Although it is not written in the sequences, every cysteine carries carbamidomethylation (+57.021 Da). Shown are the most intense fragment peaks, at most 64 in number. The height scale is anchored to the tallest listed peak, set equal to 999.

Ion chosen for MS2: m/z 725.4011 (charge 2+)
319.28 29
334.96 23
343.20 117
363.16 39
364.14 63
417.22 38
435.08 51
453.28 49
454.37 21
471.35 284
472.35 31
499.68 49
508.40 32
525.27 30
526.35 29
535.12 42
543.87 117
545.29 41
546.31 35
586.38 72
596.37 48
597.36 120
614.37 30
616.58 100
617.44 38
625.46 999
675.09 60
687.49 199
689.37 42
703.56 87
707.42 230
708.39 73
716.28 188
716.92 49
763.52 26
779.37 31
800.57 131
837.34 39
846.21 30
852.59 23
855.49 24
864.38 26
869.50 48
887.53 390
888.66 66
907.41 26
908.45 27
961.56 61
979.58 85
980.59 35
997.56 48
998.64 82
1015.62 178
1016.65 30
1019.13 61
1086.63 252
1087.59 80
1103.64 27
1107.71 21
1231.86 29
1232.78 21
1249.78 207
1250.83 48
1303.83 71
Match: TVYAQSLTDKPVK
P(correct): 99%
Other possibilities: nothing close
Calculated mass: 1448.7875 Da
Precursor mass error: +0.1 ppm
Matched intensity: 75%
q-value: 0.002
Protein match: 5-methyltetrahydropteroyltriglutamate--homocysteine methyltransferase (metE, A6QE38)
Position in protein: 526-538
Protein's organism: Staphylococcus aureus
Precursor neutral mass: 1448.788 Da
Peptide ends: one end was not made by the enzyme
Stretches of unproven order: P11-V12
Annotated peaks: 343.20 [y3]; 471.35 [y4]; 586.38 [y5]; 687.49 [y6]; 800.57 [y7]; 887.53 [y8]; 1015.62 [y9]; 508.40 [y9^2]; 1086.63 [y10]; 543.87 [y10^2]; 1249.78 [y11]; 625.46 [y11^2]; 675.09 [y12^2]; 364.14 [b3]; 763.52 [b7]; 864.38 [b8]; 979.58 [b9]; 1107.71 [b10]; 1303.83 [b12]; 453.28 [y4-18]; 869.50 [y8-18]; 997.56 [y9-18]; 998.64 [y9-17]; 616.58 [y11-18^2]; 417.22 [b4-18]; 545.29 [b5-18]; 961.56 [b9-18]; 716.28 [parent-18^2]; 472.35 [y4+i]; 888.66 [y8+i]; 980.59 [b9+i]; 1016.65 [y9+i]; 1087.59 [y10+i]; 1250.83 [y11+i]

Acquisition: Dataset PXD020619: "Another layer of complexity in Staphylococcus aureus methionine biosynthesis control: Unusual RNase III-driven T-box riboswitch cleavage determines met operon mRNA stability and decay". Taxon: Staphylococcus aureus subsp. aureus str. Newman. Digestion protease: trypsin. MS2 resolution: low (0.5 m/z tolerance).